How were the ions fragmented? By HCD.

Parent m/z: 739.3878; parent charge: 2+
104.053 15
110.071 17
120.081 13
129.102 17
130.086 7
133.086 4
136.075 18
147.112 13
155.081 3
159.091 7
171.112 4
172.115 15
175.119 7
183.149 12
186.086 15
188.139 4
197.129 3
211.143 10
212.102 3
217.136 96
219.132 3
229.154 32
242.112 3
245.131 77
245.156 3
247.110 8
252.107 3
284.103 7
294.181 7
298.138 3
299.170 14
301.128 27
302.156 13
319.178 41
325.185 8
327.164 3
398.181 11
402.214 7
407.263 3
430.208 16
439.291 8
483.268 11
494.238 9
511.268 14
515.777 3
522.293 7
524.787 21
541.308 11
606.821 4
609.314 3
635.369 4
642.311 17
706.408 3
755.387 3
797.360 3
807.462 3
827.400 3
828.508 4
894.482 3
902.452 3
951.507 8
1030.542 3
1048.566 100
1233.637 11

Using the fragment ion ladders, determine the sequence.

Neutral precursor mass: 1476.761 Da, from m/z 739.3878 at charge 2+.

From a start of water plus a proton (19.018), the y ions read from the C-terminal end:
y1 147.112: +128.094 = K
y2 294.181: +147.069 = F
y3 407.263: +113.082 = L/I
y4 522.293: +115.030 = D
y5 635.369: +113.076 = L/I
y6 706.408: +71.039 = A
y7 807.462: +101.054 = T
y8 894.482: +87.020 = S
y9 951.507: +57.025 = G
y10 1048.566: +97.059 = P
y12 1233.637: +185.071 = a gap (could be A + N, or G + Q, in either order)
Subtract the last y ion from the whole peptide (MH+): 244.13 = a gap (could be F + P, or L/I + M, in either order)

b series | from N-terminus | start H+ (1.007):
b2 245.131: +244.124 = a gap (could be F + P, or L/I + M, in either order)
b3 302.156: +57.025 = G
b4 430.208: +128.052 = Q

That gives <gap 244.124>GQPGSTALDLFK; these steps do not settle the rest. Mass does not tell L from I, so L stands for either.

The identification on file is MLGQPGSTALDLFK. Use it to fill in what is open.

244.124 Da is ML, whose residues add up to 244.125.
Total: 1476.765 Da calculated, 1476.761 Da from the precursor.

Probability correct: 99%
Assigned peaks: 104.053 -> immonium M | 120.081 -> immonium F | 129.102 -> y1-H2O | 130.086 -> y1-NH3 | 147.112 -> y1 | 155.081 -> int. PG | 171.112 -> int. LG | 186.086 -> int. GQ | 217.136 -> a2 | 242.112 -> int. PGS | 245.131 -> b2 | 294.181 -> y2 | 299.170 -> int. LGQ | 302.156 -> b3 | 402.214 -> a4 | 407.263 -> y3 | 430.208 -> b4 | 515.777 -> y10-H2O^2 | 522.293 -> y4 | 524.787 -> y10^2 | 635.369 -> y5 | 706.408 -> y6 | 807.462 -> y7 | 894.482 -> y8 | 951.507 -> y9 | 1030.542 -> y10-H2O | 1048.566 -> y10 | 1233.637 -> y12